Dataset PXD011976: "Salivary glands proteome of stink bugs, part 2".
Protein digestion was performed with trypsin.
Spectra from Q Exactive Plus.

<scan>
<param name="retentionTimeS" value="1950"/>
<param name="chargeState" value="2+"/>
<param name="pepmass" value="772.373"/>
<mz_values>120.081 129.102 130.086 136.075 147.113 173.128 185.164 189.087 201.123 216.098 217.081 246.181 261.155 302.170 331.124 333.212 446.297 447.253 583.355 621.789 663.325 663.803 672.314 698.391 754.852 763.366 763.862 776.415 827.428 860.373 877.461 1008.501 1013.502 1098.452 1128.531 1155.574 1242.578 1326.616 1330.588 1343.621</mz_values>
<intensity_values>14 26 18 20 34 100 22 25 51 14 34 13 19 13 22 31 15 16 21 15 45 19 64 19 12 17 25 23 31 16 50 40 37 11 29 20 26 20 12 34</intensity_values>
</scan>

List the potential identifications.
SLTNDWEDHLSVK
Chance of being right: 99%

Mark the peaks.
y1 (147.113) | y2 (246.181) | y3 (333.212) | y4 (446.297) | y5 (583.355) | y7 (827.428) | y8 (1013.502) | y9 (1128.531) | y10 (1242.578) | y10²⁺ (621.789) | y11 (1343.621) | y11²⁺ (672.314) | b2 (201.123) | b3 (302.170) | b9 (1098.452) | y1-H2O (129.102) | y1-NH3 (130.086) | y11-NH3²⁺ (663.803) | a2 (173.128) | precursor-H2O²⁺ (763.366) | precursor-NH3²⁺ (763.862) | internal TN (216.098) | internal TND (331.124)

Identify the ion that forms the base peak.
Peak m/z 173.128 -> a2: the first 2 residues (SL), charge 1+, minus CO.

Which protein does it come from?
Heat shock protein 83 (NEZAVI_LOCUS710, A0A9P0E026), residues 305 to 317 (not unique: other genes encoding it, 1).